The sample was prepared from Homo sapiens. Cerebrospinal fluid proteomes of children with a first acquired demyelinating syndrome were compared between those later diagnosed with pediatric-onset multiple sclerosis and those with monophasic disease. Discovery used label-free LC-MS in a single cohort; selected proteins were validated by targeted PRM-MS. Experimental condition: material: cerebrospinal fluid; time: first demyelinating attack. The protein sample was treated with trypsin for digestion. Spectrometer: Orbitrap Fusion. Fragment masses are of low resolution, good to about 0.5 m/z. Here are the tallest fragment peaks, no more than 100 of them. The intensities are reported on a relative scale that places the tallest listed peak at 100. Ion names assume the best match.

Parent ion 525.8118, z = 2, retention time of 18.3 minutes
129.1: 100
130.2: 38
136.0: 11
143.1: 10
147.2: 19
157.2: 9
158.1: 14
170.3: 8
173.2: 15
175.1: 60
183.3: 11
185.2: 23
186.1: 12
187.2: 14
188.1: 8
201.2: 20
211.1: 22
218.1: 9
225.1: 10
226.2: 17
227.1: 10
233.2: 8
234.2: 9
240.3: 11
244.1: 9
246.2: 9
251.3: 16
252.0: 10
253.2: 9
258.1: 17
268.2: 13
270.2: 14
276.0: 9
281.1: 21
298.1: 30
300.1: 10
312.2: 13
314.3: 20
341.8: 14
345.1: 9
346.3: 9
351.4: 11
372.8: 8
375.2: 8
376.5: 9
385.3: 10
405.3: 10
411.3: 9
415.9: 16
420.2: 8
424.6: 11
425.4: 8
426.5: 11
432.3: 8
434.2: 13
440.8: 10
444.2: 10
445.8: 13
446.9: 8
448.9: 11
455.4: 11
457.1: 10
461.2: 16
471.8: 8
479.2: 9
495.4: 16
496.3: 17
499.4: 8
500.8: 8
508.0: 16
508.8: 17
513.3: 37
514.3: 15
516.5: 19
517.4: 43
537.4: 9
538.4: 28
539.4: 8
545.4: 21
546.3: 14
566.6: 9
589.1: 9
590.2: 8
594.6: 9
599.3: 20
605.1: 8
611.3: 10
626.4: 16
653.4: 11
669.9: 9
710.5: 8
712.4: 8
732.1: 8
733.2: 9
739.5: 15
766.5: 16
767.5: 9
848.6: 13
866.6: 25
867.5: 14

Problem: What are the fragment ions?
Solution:
175.1,y1 +R
312.2,y2 +H
538.4,y4 +LL
653.4,y5 +D
766.5,y6 +I
513.3,b4
626.4,b5 +L
739.5,b6 +L
268.2,b2-NH3
496.3,b4-NH3
514.3,b4 isotope
539.4,y4 isotope
767.5,y6 isotope

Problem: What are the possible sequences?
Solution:
- QRIDLLHR, probability 99%